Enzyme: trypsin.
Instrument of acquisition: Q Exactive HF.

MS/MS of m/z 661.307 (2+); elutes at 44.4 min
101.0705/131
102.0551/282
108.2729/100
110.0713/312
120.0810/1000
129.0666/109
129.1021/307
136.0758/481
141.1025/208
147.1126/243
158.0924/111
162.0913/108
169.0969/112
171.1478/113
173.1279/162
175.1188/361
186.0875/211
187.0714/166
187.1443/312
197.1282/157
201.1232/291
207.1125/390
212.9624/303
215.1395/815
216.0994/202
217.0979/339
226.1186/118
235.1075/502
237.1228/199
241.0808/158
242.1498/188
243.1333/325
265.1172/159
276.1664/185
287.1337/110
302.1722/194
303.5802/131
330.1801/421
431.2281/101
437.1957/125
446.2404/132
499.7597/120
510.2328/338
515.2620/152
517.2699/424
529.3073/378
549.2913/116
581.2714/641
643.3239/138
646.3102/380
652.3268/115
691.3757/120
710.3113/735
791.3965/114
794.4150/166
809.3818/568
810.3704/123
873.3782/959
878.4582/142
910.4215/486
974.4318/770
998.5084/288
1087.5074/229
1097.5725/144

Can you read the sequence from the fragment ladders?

With m/z 661.307 and charge 2+, the precursor has a neutral mass of 1320.599 Da.

With water plus a proton (19.018) as the starting point, the y ladder from the C-terminus reads:
y1 175.1188: +156.1010 = R
y2 276.1664: +101.0476 = T
y4 510.2328: +234.0664 = perhaps M(+15.99) + S (order unknown)
y5 581.2714: +71.0386 = A
y6 710.3113: +129.0399 = E
y7 873.3782: +163.0669 = Y
y8 974.4318: +101.0536 = T
y9 1087.5074: +113.0756 = L/I
Intact peptide (MH+) less the final y ion: 234.10 = perhaps A + Y, or F + S, or H + P (order unknown)

Combined: [234.10 Da]LTYEA[234.0664 Da]TR. These steps give only the mass of each gap. I and L are not distinguished.

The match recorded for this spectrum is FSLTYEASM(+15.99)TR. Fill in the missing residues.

234.10 = FS (calculated 234.100)
234.0664 = SM(+15.99) (calculated 234.067)
Calculated mass 1320.602 Da; observed 1320.599 Da.

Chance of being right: 99%
Ions assigned:
120.08: immonium F
873.38: y7
215.14: internal LT
974.43: y8
710.31: y6
581.27: y5
809.38: y7-64
235.11: b2
910.42: y8-64
136.08: immonium Y
517.27: y5-64
330.18: b3-18
207.11: a2
646.31: y6-64
175.12: y1
217.10: b2-18
510.23: y4
187.14: internal LT-28
201.12: internal SL
102.06: immonium E
1087.51: y9
237.12: internal TY-28
302.17: internal SLT
276.17: y2
173.13: internal SL-28
265.12: internal TY
197.13: internal LT-18
437.20: y7(2+)
158.09: y1-17
431.23: b4-18